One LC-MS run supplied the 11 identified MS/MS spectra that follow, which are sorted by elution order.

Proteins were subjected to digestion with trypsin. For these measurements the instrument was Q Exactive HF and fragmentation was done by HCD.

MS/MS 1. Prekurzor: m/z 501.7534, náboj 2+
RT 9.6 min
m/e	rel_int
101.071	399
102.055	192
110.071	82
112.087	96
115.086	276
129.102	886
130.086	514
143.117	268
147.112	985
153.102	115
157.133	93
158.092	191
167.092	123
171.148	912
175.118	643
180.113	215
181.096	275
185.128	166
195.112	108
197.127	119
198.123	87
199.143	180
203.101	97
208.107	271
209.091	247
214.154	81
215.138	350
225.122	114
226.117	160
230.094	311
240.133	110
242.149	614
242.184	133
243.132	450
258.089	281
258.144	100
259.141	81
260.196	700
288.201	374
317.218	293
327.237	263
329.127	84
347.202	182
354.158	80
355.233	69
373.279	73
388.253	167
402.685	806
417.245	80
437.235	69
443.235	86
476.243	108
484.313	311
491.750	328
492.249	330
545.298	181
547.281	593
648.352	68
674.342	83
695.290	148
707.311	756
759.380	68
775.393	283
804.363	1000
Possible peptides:
1. VVPC[+57.0215]AEATR (0.99)
What each peak is: 102.055 (imm(E)) | 112.087 (imm(R-NH3)) | 158.092 (y1-NH3) | 171.148 (a2) | 175.118 (y1) | 199.143 (b2) | 259.141 (y2-NH3) | 329.127 (int PC[+57.0215]A) | 347.202 (y3) | 354.158 (y6++) | 402.685 (y7++) | 476.243 (y4) | 547.281 (y5) | 707.311 (y6) | 804.363 (y7)
Likely also present: QPTEQELR (2+, m/z 500.75): 226.117 (b2) | 288.201 (y2) | 417.245 (y3) | 545.298 (y4) | 674.342 (y5) | 775.393 (y6)

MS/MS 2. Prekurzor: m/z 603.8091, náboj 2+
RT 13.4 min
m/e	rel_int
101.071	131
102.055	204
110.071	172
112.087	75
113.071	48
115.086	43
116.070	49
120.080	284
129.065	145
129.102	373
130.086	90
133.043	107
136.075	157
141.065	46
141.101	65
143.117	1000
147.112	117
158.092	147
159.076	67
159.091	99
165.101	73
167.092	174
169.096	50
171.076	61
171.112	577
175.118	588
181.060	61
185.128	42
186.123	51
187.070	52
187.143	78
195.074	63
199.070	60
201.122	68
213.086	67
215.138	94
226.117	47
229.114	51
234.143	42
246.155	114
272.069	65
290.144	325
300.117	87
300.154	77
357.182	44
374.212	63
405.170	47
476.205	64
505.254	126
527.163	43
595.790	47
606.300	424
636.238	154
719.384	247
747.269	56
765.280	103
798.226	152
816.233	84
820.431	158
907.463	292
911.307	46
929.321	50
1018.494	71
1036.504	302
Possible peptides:
1. AVESTITMQAR (0.99)
What each peak is: 101.071 (imm(Q)) | 102.055 (imm(E)) | 112.087 (imm(R-NH3)) | 143.117 (a2) | 158.092 (y1-NH3) | 171.112 (b2) | 175.118 (y1) | 187.143 (int TI-CO) | 215.138 (int TI) | 246.155 (y2) | 300.154 (b3) | 374.212 (y3) | 505.254 (y4) | 606.300 (y5) | 719.384 (y6) | 820.431 (y7) | 907.463 (y8) | 1018.494 (y9-H2O) | 1036.504 (y9)

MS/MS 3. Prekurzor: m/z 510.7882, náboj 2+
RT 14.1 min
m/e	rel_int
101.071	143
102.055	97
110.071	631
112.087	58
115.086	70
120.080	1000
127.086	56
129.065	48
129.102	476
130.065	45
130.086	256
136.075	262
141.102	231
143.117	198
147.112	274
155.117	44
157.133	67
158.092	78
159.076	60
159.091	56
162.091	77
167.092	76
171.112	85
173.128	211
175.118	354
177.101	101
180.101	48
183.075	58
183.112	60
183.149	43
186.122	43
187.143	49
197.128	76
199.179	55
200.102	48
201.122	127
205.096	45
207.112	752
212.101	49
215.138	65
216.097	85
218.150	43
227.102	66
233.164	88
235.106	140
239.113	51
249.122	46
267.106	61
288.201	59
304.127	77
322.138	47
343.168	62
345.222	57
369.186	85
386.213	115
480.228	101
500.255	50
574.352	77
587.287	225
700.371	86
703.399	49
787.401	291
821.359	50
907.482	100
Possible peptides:
1. IGFEADKLK (0.99)
What each peak is: 102.055 (imm(E)) | 120.080 (imm(F)) | 129.102 (y1-H2O) | 130.086 (y1-NH3) | 143.117 (a2) | 147.112 (y1) | 171.112 (b2) | 574.352 (y5) | 703.399 (y6) | 907.482 (y8)

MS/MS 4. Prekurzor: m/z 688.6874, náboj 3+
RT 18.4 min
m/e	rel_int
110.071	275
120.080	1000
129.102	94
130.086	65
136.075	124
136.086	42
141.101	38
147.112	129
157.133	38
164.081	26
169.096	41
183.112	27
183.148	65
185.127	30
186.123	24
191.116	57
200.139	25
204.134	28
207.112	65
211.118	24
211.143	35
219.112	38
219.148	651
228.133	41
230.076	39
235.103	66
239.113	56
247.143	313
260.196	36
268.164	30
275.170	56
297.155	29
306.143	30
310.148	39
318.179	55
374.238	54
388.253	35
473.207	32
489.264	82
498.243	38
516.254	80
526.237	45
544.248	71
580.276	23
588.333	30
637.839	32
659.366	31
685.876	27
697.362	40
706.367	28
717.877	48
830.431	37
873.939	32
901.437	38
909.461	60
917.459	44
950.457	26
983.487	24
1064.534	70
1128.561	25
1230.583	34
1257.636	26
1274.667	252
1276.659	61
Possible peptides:
1. VFAYATHPIFSGNAVDNIK (0.99)
What each peak is: 110.071 (imm(H)) | 120.080 (imm(F)) | 129.102 (y1-H2O) | 130.086 (y1-NH3) | 136.075 (imm(Y)) | 147.112 (y1) | 183.148 (int PI-CO) | 191.116 (int FA-CO) | 200.139 (int NI-CO) | 211.118 (int TH-CO) | 211.143 (int PI) | 219.112 (int FA) | 219.148 (a2) | 228.133 (int NI) | 230.076 (int DN) | 239.113 (int TH) | 247.143 (b2) | 260.196 (y2) | 306.143 (int AYA) | 310.148 (int ATH) | 318.179 (b3) | 374.238 (y3) | 489.264 (y4) | 588.333 (y5) | 637.839 (y12++) | 659.366 (y6) | 697.362 (y13-H2O++) | 706.367 (y13++) | 830.431 (y8) | 873.939 (y16++) | 909.461 (y17++) | 917.459 (y9) | 1064.534 (y10) | 1257.636 (y12-NH3) | 1274.667 (y12)

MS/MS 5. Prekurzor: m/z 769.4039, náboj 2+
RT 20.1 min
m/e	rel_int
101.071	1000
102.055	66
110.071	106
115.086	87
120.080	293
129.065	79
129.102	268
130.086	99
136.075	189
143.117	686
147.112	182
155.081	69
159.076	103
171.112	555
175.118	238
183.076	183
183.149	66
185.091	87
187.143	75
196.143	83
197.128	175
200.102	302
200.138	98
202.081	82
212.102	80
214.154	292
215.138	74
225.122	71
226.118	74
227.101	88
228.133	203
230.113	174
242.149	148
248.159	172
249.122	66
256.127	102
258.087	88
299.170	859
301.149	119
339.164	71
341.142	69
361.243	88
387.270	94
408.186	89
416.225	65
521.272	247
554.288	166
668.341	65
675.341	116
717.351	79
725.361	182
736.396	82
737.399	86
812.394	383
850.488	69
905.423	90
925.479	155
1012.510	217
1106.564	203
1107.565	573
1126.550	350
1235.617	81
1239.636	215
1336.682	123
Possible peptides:
1. AVQINSLSGFC[+57.0215]LTK (0.99)
What each peak is: 101.071 (imm(Q)) | 120.080 (imm(F)) | 129.102 (y1-H2O) | 130.086 (y1-NH3) | 143.117 (a2) | 147.112 (y1) | 171.112 (b2) | 187.143 (int LT-CO) | 197.128 (int LT-H2O) | 200.138 (int VQ-CO) | 202.081 (int NS) | 214.154 (int QI-CO) | 215.138 (int LT) | 228.133 (int VQ) | 242.149 (int QI) | 248.159 (y2) | 299.170 (b3) | 361.243 (y3) | 521.272 (y4) | 668.341 (y5) | 675.341 (y12-H2O++) | 725.361 (y6) | 812.394 (y7) | 925.479 (y8) | 1012.510 (y9) | 1126.550 (y10) | 1239.636 (y11)

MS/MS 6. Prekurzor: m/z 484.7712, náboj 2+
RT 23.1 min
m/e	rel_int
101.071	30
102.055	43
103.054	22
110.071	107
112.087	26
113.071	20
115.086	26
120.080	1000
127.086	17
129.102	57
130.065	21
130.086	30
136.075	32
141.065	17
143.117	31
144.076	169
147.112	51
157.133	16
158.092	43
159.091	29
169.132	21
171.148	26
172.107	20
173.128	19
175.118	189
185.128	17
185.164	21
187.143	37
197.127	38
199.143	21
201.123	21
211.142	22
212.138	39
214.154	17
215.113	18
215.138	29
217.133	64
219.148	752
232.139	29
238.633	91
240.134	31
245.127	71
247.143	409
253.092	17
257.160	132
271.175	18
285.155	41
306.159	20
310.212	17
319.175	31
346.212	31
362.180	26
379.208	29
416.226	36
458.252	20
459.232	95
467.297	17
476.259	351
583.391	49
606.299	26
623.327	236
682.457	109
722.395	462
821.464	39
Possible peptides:
1. FVVFPFGR (0.99)
What each peak is: 112.087 (imm(R-NH3)) | 120.080 (imm(F)) | 158.092 (y1-NH3) | 171.148 (int VV-CO) | 175.118 (y1) | 199.143 (int VV) | 215.113 (y2-NH3) | 217.133 (int FP-CO) | 219.148 (a2) | 232.139 (y2) | 238.633 (y4++) | 245.127 (int FP) | 247.143 (b2) | 346.212 (b3) | 362.180 (y3-NH3) | 379.208 (y3) | 458.252 (y4-H2O) | 459.232 (y4-NH3) | 476.259 (y4) | 606.299 (y5-NH3) | 623.327 (y5) | 722.395 (y6) | 821.464 (y7)

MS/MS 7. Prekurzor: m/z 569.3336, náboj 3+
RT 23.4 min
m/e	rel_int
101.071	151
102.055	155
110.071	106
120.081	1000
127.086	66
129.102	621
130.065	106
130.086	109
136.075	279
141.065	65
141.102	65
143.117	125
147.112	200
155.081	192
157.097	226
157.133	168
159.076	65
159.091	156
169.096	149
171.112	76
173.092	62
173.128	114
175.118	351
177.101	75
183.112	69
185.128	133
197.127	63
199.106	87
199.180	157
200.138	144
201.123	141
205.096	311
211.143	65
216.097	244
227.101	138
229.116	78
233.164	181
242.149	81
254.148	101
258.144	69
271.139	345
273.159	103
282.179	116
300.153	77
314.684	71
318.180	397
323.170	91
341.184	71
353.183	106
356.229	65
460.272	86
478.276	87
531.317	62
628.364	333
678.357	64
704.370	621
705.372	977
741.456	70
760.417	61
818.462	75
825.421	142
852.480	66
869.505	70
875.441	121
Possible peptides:
1. GVNLPGVSIQLPALAEK (0.99)
What each peak is: 101.071 (imm(Q)) | 102.055 (imm(E)) | 129.102 (a2) | 130.086 (y1-NH3) | 147.112 (y1) | 157.097 (b2) | 254.148 (int PGV) | 258.144 (y2-H2O) | 271.139 (b3) | 282.179 (int LPA) | 314.684 (y6++) | 460.272 (y4) | 531.317 (y5) | 628.364 (y6) | 852.480 (y8-NH3) | 869.505 (y8)

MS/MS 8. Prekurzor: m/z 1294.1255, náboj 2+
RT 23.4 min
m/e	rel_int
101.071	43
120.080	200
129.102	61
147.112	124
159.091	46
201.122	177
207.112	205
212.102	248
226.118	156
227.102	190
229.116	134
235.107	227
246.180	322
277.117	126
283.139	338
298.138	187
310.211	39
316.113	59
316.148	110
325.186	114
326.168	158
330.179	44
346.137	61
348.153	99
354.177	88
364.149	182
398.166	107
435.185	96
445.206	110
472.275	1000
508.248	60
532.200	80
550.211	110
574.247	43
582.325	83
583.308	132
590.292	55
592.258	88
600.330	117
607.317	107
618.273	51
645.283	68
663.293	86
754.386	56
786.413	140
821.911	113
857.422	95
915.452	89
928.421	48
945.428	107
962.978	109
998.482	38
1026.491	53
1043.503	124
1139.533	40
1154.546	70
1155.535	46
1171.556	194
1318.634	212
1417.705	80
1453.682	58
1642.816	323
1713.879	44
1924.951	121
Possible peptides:
1. DISFEAPNAPQVFQQEWQPEVK (0.99)
What each peak is: 101.071 (imm(Q)) | 120.080 (imm(F)) | 129.102 (y1-H2O) | 147.112 (y1) | 159.091 (imm(W)) | 201.122 (a2) | 207.112 (int SF-CO) | 212.102 (int PN) | 226.118 (int PQ) | 227.102 (int PE) | 229.116 (b2) | 235.107 (int SF) | 246.180 (y2) | 277.117 (int FE) | 283.139 (int APN) | 298.138 (b3-H2O) | 316.148 (b3) | 325.186 (int PQV) | 326.168 (int PEV) | 346.137 (int SFE-H2O) | 348.153 (int FEA) | 354.177 (int APNA) | 364.149 (int SFE) | 435.185 (int SFEA) | 445.206 (b4-H2O) | 472.275 (y4) | 508.248 (int PNAPQ) | 574.247 (b5-H2O) | 582.325 (y5-H2O) | 583.308 (y5-NH3) | 592.258 (b5) | 600.330 (y5) | 607.317 (int PNAPQV) | 645.283 (b6-H2O) | 663.293 (b6) | 786.413 (y6) | 821.911 (y13++) | 857.422 (y14++) | 915.452 (y7) | 945.428 (b9) | 962.978 (y16++) | 1026.491 (y8-NH3) | 1043.503 (y8) | 1154.546 (y9-NH3) | 1171.556 (y9) | 1318.634 (y10) | 1417.705 (y11) | 1642.816 (y13) | 1924.951 (y16)

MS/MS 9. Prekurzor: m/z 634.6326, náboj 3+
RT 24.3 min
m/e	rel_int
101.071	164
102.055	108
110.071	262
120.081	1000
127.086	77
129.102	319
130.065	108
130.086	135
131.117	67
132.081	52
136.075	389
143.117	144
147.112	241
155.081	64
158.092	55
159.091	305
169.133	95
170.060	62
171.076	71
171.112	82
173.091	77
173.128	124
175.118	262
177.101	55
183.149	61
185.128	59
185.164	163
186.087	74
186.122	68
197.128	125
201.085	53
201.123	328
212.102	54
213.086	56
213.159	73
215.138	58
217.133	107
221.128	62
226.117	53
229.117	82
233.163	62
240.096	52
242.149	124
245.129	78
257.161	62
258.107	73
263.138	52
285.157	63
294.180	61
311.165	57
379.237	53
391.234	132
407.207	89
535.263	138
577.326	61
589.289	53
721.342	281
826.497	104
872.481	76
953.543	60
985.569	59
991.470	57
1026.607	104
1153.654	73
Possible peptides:
1. QEIETYFGNVWQTMR (0.90)
What each peak is: 101.071 (a1) | 102.055 (imm(E)) | 120.081 (imm(F)) | 136.075 (imm(Y)) | 158.092 (y1-NH3) | 159.091 (imm(W)) | 175.118 (y1) | 240.096 (b2-H2O) | 258.107 (b2) | 407.207 (y3) | 535.263 (y4) | 721.342 (y5) | 991.470 (y8)
Likely also present: AGGVIGILGELDR (2+, m/z 635.36): 186.087 (b3) | 285.157 (b4) | 589.289 (y5) | 872.481 (y8) | 985.569 (y9)

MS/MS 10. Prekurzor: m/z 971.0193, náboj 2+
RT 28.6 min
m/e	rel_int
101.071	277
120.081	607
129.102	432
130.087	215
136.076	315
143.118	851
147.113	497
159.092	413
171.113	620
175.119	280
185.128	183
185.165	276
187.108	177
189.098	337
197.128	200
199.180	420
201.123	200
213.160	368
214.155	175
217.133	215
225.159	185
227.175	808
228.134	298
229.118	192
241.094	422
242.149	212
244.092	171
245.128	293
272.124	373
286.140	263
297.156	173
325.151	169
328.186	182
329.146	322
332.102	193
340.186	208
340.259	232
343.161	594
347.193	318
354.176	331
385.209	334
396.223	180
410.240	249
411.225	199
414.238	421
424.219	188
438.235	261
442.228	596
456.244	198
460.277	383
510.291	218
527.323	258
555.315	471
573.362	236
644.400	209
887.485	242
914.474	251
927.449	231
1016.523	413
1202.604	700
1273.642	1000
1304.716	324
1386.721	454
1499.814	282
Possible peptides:
1. GIGDVLIAWENEALLAEK (0.99)
What each peak is: 129.102 (y1-H2O) | 130.087 (y1-NH3) | 143.118 (a2) | 147.113 (y1) | 159.092 (imm(W)) | 171.113 (b2) | 185.128 (int IA) | 185.165 (int VL-CO) | 199.180 (int LI-CO) | 213.160 (int VL) | 227.175 (int LI) | 228.134 (b3) | 244.092 (int EN) | 272.124 (int GDV) | 286.140 (int IGD) | 325.151 (b4-H2O) | 328.186 (int DVL) | 343.161 (b4) | 347.193 (y3) | 385.209 (int IGDV) | 424.219 (b5-H2O) | 442.228 (b5) | 460.277 (y4) | 527.323 (a6) | 555.315 (b6) | 573.362 (y5) | 644.400 (y6) | 887.485 (y8) | 1016.523 (y9) | 1202.604 (y10) | 1273.642 (y11) | 1386.721 (y12) | 1499.814 (y13)

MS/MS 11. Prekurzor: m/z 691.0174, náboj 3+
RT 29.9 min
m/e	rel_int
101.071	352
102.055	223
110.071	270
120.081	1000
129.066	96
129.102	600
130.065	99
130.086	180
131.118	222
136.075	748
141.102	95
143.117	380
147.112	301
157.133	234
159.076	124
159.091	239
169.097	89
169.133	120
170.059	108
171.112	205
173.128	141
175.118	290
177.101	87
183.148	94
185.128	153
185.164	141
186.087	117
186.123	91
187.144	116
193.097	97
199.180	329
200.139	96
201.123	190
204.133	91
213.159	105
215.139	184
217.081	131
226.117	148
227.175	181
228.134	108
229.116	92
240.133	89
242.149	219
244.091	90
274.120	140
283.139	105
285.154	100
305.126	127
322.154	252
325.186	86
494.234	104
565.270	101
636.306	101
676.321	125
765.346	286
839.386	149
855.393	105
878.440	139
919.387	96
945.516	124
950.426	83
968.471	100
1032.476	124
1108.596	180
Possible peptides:
1. HDAAVAAEIIIQYGGSVNDK (0.90)
What each peak is: 101.071 (imm(Q)) | 102.055 (imm(E)) | 110.071 (imm(H)) | 129.102 (y1-H2O) | 130.086 (y1-NH3) | 136.075 (imm(Y)) | 147.112 (y1) | 242.149 (int AAV) | 283.139 (b6++) | 494.234 (b5) | 565.270 (b6) | 636.306 (b7) | 676.321 (y7) | 765.346 (b8) | 839.386 (y8) | 878.440 (b9) | 950.426 (y9-NH3)